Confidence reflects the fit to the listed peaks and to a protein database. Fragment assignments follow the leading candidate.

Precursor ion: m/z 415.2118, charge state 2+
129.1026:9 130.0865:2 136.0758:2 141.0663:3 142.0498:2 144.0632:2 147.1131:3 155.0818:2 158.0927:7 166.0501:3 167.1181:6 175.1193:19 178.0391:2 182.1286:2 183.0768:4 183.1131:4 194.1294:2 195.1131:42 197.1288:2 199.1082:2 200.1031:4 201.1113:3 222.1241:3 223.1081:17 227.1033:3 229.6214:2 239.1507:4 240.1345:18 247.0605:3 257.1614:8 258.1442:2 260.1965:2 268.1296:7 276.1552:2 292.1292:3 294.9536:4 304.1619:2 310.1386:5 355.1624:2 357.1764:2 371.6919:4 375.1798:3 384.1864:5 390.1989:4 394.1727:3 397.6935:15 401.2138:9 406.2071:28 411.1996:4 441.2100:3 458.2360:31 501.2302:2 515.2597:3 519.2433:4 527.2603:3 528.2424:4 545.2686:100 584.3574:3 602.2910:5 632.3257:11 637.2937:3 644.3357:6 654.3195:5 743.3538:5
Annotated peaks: no ion series assigned
Suggested sequence: not identified
Neutral mass: 828.409 Da

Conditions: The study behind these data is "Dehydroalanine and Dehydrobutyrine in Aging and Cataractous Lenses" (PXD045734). The sample was obtained from Homo sapiens. The protein sample was treated with trypsin for digestion. Precursors were fragmented using HCD; instrument: Q Exactive.